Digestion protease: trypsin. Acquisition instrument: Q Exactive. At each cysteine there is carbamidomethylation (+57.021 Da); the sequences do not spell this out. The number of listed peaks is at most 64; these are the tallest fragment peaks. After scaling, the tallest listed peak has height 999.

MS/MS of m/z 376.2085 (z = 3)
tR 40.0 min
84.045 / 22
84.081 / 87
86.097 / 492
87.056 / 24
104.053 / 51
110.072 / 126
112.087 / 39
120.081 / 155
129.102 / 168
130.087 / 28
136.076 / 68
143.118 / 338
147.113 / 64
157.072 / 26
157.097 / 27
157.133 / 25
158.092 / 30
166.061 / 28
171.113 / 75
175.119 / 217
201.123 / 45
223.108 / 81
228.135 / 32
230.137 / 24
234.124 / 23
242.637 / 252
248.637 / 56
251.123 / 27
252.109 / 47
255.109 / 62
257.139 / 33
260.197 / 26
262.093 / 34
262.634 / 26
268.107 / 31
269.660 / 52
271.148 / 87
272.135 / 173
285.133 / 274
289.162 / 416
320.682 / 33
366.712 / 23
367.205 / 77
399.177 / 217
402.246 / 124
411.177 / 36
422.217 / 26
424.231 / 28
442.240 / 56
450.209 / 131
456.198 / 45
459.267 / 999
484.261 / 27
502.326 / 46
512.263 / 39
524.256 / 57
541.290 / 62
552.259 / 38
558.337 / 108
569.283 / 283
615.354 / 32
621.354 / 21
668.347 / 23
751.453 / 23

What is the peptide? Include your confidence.
FHNIGVGINR - high, 99%

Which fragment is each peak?
175.119 y1, 289.162 y2, 402.246 y3, 459.267 y4, 230.137 y4^2+, 558.337 y5, 615.354 y6, 285.133 b2, 399.177 b3, 512.263 b4, 569.283 b5, 668.347 b6, 158.092 y1-17, 272.135 y2-17, 442.240 y4-17, 552.259 b5-17, 257.139 a2, 541.290 a5, 129.102 int. GV-28, 143.118 int. IG-28, 157.097 int. GV, 171.113 int. IG, 228.135 int. NI, 252.109 int. HN, 422.217 int. HNIG, 86.097 L/I immonium, 87.056 N immonium, 110.072 H immonium, 112.087 R-17 immonium, 120.081 F immonium

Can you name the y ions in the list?
y1, y2, y3, y4, y5 and y6.

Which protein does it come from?
Cytochrome-c peroxidase (EHO51_08625, A0A3G8M7K4, Methylocystis rosea), residues 241 to 250; number of other genes with the same peptide: 1.